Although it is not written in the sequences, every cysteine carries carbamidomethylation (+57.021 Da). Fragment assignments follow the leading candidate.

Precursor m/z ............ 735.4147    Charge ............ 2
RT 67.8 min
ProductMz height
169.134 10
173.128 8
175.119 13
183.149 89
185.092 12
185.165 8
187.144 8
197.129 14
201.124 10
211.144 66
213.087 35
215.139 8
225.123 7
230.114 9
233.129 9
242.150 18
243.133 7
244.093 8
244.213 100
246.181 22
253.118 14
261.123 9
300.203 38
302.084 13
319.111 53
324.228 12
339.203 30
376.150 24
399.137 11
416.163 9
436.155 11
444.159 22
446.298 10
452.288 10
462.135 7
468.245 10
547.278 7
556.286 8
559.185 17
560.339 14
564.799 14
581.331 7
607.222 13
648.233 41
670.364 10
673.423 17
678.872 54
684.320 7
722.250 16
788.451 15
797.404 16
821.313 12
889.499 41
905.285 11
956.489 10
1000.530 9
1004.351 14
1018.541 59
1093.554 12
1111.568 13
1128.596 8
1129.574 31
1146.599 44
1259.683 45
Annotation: 246.18: y2+ +VK; 446.30: y4+ +SL; 560.34: y5+ +N; 673.42: y6+ +L; 788.45: y7+ +D; 889.50: y8+ +T; 1018.54: y9+ +E; 1146.60: y10+ +Q; 1259.68: y11+ +L; 678.87: y12++ +P; 211.14: b2+ +LP; 324.23: b3+ +L; 452.29: b4+ +Q; 581.33: b5+ +E; 797.40: b7+ +TD; 1111.57: b10+ +LNS; 1000.53: y9-H2O+; 1128.60: y10-H2O+; 1129.57: y10-NH3+; 564.80: y10-H2O++; 670.36: y12-NH3++; 1093.55: b10-H2O+; 183.15: a2+; 173.13: internal SL-CO; 201.12: internal SL; 242.15: internal LQ; 339.20: internal PLQ; 468.25: internal PLQE; 684.32: internal PLQETD
Best candidate: LPLQETDLNSLVK
Confidence in the match: 0.99
Molecular formula: C65H112N16O22; Calculated mass: 1468.8137 Da; Error: +0.8 ppm; Share of listed intensity explained: 54%; Source protein: Uncharacterized protein (EHI_113590, B1N4L3); Residues: 293-305; Species: Entamoeba histolytica; Neutral mass: 1468.815 Da

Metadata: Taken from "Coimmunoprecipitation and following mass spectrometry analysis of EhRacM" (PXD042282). The sample is from Entamoeba histolytica HM-1:IMSS. Digestion was done with trypsin. The mass spectrometer was Orbitrap Fusion Lumos.